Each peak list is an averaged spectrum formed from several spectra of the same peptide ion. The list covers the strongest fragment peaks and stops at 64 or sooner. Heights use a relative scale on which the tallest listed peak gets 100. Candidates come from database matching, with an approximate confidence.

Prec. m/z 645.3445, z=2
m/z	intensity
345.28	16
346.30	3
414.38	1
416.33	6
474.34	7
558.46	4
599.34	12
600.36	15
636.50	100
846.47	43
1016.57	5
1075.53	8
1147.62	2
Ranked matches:
  [iTRAQ4plex]-AEVADVSEAVR - fairly high, 90%
Chemical formula: C51[13C]3H92N15[15N]O20; Theoretical neutral mass: 1288.6745 Da; Matched intensity: 80%; Bonds covered: 3 of 10; From protein: Plastidial pyruvate kinase 1, chloroplastic (PKP1, Q9LIK0); Taxon: Arabidopsis thaliana; Order taken from the database: A1-V3, A4-S7, E8-A9, V10-R11
Peaks accounted for: y(4) (474.34), y(8) (846.47), b(9) (1016.57), a(3) (416.33), y(3) or b(2) (345.28), prec-H2O²⁺ (636.50)

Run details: The sample was prepared from Arabidopsis thaliana. MS/MS fragmentation: CID. Fragment masses are of low resolution, good to about 0.5 m/z.